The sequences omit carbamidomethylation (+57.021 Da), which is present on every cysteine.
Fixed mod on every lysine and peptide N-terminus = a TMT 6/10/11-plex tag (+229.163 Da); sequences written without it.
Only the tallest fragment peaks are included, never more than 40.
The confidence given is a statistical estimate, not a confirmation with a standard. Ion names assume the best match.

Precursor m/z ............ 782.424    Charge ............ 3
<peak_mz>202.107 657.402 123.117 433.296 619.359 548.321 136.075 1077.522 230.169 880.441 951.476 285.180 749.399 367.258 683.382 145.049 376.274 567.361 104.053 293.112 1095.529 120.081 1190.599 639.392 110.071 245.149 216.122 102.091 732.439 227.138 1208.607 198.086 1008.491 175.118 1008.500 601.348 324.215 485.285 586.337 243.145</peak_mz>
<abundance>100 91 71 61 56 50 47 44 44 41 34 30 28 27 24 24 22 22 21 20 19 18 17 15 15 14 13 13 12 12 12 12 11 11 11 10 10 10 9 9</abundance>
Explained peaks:
  376.274 y1 +K
  433.296 y2 +G
  548.321 y3 +D
  619.359 y4 +A
  732.439 y5 +I
  586.337 b3 +EIN
  749.399 b4 +Y
  880.441 b5 +M
  951.476 b6 +A
  1008.500 b7 +G
  1095.529 b8 +S
  1208.607 b9 +L
  601.348 y4-H2O
  1077.522 b8-H2O
  1190.599 b9-H2O
  293.112 int. YE
  104.053 immonium M
  136.075 immonium Y
  230.169 cleaved tag
ID: EINYMAGSLYELIADGK (good)
PTMs: only the fixed ones; Molecular formula: C100[13C]8H171N21[15N]2O32S; Calculated mass: 2344.2390 Da; Matched intensity: 50%; Bonds covered: 12 of 16; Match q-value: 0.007; Protein match: Fibrinogen C-terminal domain-containing protein (NEMVEDRAFT_v1g248548, A7T1U4); Protein positions: 240-256; Species: Nematostella vectensis; Observed mass: 2344.250 Da; Stretches of unproven order: E1-N3, Y10-L12

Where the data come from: Sampled organism(s): Nematostella vectensis. Conditions of this sample: material: decellularized mesoglea (extracellular matrix). Digested with trypsin. Mass spectrometer: Q Exactive.